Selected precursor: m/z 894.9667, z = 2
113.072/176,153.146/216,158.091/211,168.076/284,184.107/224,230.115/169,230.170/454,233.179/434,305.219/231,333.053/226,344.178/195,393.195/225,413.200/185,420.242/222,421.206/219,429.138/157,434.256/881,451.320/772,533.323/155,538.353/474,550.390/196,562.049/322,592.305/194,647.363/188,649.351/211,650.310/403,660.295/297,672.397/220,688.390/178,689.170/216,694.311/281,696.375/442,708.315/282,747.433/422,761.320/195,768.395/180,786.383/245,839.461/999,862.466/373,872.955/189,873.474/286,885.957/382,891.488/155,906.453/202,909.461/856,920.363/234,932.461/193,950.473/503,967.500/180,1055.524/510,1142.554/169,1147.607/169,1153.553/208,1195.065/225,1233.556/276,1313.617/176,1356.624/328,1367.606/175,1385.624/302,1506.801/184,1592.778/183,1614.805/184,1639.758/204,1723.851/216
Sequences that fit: {"[TMTpro]-EVNSTDWDSK[TMTpro]": "99%"}
PTMs: a TMTpro tag on the N-terminus and a TMTpro tag on K10 | Chemical formula: C65[13C]14H123N15[15N]4O27 | Theoretical neutral mass: 1787.9187 Da | Intensity explained: 30% | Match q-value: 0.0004 | Protein: Charged multivesicular body protein 7 (CHMP7, Q8WUX9) | Species: Homo sapiens | Neutral mass: 1787.919 Da | Residues whose order the peaks leave open: T5-D6, W7-D8
Annotated peaks: 451.32 is y1, 538.35 is y2, 839.46 is y4, 1055.52 is y6, 1142.55 is y7, 434.26 is b1, 533.32 is b2, 647.36 is b3, 950.47 is b6, 932.46 is b6-H2O, 1233.56 is b8-H2O, 885.96 is precursor-H2O^2+

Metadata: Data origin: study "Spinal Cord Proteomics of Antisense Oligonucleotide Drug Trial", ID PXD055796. organism=Homo sapiens. Experimental condition: run type: fraction series; material: spinal cord tissue; extract: high-pH reversed-phase peptide fraction; fraction: 55. Enzyme: trypsin. Spectra were acquired by HCD fragmentation; the instrument was Orbitrap Astral.